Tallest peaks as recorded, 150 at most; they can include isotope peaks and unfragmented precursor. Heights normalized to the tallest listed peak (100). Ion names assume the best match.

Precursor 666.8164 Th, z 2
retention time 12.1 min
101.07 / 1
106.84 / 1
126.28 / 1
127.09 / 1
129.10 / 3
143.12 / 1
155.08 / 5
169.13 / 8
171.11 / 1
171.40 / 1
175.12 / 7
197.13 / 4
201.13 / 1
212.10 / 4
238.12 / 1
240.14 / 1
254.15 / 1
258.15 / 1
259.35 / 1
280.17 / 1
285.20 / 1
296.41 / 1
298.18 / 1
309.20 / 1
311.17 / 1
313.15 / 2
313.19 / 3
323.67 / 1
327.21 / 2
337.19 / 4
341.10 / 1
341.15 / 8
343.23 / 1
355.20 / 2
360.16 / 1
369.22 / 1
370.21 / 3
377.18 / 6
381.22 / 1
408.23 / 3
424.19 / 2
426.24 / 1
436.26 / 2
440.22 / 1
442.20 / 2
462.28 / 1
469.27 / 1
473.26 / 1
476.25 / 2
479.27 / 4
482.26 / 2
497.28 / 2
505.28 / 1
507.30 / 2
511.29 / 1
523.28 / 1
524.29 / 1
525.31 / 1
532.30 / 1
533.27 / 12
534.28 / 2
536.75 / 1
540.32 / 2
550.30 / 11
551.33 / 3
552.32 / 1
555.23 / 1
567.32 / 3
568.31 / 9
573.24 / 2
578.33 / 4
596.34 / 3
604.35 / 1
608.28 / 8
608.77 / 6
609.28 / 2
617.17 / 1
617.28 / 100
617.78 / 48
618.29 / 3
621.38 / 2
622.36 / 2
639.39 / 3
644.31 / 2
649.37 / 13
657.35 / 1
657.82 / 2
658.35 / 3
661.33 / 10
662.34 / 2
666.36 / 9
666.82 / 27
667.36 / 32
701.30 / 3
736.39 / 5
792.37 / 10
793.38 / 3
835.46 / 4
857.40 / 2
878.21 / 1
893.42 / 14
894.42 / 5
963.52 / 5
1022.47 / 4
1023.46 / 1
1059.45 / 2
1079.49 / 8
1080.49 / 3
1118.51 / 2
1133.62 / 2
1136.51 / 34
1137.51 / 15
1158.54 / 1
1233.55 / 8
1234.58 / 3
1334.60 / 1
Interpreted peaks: 175.12 is y1 | 377.18 is y3 | 476.25 is y4 | 533.27 is y5 | 661.33 is y6 | 792.37 is y7 | 893.42 is y8 | 1022.47 is y9 | 1079.49 is y10 | 1136.51 is y11 | 1233.55 is y12 | 617.28 is y12^2+ | 197.13 is b2 | 254.15 is b3 | 311.17 is b4 | 440.22 is b5 | 857.40 is b9 | 360.16 is y3-NH3 | 608.28 is y12-H2O^2+ | 169.13 is a2 | 657.82 is p-H2O^2+ | 666.82 is p^2+ | 127.09 is internal PG-CO | 155.08 is internal PG | 212.10 is internal PGG | 341.15 is internal PGGE | 442.20 is internal PGGET | 573.24 is internal PGGETM | 101.07 is imm. Q | 534.28 is y5 M+1 | 608.77 is y12-H2O^2+ M+1 | 609.28 is y12-H2O^2+ M+2 | 617.78 is y12^2+ M+1 | 618.29 is y12^2+ M+2 | 662.34 is y6 M+1 | 894.42 is y8 M+1 | 1080.49 is y10 M+1 | 1137.51 is y11 M+1
Matches:
1. VPGGETMQGVSDR	0.99
Error: +3.2 ppm | Explained intensity: 65% | Cleavages seen: 11 of 12 | From protein: Histidine phosphatase superfamily (DEACI_1927, A0A8S0VWV4) | Position in protein: 153-165 | Residues the ladder does not order: S11-D12

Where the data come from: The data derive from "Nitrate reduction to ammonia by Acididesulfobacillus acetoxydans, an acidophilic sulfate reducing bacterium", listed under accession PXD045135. The biological material was derived from Acididesulfobacillus acetoxydans. The sample: strain: DSM 29876; material: cells; medium: anoxic basal medium with glycerol and yeast extract; time: mid-exponential phase; treatment: nitrate as electron acceptor (20 mM nitrate). Digested with trypsin. Tandem mass spectra were obtained on Orbitrap Exploris 480 by means of HCD fragmentation.